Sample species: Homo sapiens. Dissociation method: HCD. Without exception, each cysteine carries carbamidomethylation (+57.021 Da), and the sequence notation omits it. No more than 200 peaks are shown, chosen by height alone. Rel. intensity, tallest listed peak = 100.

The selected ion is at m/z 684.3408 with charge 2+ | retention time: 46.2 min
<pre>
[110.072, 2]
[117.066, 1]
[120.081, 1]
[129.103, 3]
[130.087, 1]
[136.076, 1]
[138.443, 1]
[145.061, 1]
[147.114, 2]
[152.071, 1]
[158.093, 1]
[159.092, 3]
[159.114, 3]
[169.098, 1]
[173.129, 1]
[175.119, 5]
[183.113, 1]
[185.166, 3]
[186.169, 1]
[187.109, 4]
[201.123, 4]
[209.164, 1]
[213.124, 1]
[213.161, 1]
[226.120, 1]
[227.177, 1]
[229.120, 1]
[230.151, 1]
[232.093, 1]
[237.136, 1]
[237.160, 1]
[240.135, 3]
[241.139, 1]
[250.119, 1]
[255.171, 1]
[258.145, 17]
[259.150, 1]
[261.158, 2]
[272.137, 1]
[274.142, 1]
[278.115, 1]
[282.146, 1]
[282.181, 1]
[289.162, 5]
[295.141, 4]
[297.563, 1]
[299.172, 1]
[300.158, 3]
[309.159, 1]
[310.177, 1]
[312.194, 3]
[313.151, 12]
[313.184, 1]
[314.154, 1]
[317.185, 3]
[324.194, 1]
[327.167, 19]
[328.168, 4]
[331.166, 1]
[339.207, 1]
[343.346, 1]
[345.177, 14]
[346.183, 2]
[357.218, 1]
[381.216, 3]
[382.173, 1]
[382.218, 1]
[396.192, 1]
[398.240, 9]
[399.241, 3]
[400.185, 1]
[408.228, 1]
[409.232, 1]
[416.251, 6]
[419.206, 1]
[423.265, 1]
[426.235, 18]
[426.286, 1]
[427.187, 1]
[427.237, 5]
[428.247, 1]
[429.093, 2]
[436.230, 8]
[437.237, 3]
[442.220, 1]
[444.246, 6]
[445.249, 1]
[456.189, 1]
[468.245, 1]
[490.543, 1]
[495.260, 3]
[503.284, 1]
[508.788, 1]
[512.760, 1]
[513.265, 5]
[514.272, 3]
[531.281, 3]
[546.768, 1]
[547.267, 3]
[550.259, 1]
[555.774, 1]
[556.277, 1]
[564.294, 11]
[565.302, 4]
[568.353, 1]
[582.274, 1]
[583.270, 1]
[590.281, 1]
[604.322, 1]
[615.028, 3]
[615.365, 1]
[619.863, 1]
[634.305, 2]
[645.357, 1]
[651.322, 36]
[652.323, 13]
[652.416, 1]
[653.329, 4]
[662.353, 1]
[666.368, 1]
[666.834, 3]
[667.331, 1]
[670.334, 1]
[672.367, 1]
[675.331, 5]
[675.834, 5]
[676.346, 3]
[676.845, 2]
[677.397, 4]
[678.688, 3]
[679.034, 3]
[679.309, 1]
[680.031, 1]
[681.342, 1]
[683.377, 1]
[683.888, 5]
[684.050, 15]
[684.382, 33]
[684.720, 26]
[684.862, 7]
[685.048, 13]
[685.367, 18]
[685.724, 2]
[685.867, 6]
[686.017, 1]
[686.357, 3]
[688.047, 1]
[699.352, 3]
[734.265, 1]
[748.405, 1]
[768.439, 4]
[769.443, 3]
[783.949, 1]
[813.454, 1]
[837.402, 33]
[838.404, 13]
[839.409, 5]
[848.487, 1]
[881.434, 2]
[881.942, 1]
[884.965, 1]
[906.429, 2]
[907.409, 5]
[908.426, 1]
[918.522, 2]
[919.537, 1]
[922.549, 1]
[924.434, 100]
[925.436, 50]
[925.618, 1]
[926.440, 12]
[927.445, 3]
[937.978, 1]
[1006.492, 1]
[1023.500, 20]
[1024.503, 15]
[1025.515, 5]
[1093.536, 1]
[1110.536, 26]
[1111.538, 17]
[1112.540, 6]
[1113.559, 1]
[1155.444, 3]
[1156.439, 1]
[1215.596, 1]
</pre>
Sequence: SGLSVSWSQFNR [0.99]
Modified residues: none | Elemental formula: C60H90N18O19 | Calculated monoisotopic mass: 1366.6630 Da | Order not shown by the fragments: S1-G2
Peaks accounted for: {"117.066": "a2", "120.081": "imm(F)", "145.061": "b2", "158.093": "y1-NH3", "159.092": "imm(W)", "159.114": "internal SV-CO", "169.098": "internal SV-H2O", "173.129": "internal LS-CO", "175.119": "y1", "183.113": "internal LS-H2O", "187.109": "internal SV", "201.123": "internal LS", "230.151": "a3", "240.135": "b3-H2O", "241.139": "b3-H2O 13C", "258.145": "b3", "259.150": "b3 13C", "272.137": "y2-NH3", "274.142": "internal SVS", "289.162": "y2", "317.185": "a4", "327.167": "b4-H2O", "328.168": "b4-H2O 13C", "345.177": "b4", "346.183": "b4 13C", "416.251": "a5", "419.206": "y6²⁺", "426.235": "b5-H2O", "427.237": "b5-H2O 13C", "436.230": "y3", "437.237": "y3 13C", "444.246": "b5", "445.249": "b5 13C", "503.284": "a6", "513.265": "b6-H2O", "514.272": "b6-H2O 13C", "531.281": "b6", "546.768": "y9-H2O²⁺", "547.267": "y4-NH3", "555.774": "y9²⁺", "556.277": "y9²⁺ 13C", "564.294": "y4", "565.302": "y4 13C", "651.322": "y5", "652.323": "y5 13C", "653.329": "y5 13C2", "675.331": "precursor-H2O²⁺", "675.834": "precursor-NH3²⁺", "699.352": "b7-H2O", "837.402": "y6", "838.404": "y6 13C", "839.409": "y6 13C2", "906.429": "y7-H2O", "907.409": "y7-NH3", "924.434": "y7", "925.436": "y7 13C", "926.440": "y7 13C2", "927.445": "y7 13C3", "1023.500": "y8", "1024.503": "y8 13C", "1025.515": "y8 13C2", "1110.536": "y9", "1111.538": "y9 13C", "1112.540": "y9 13C2"}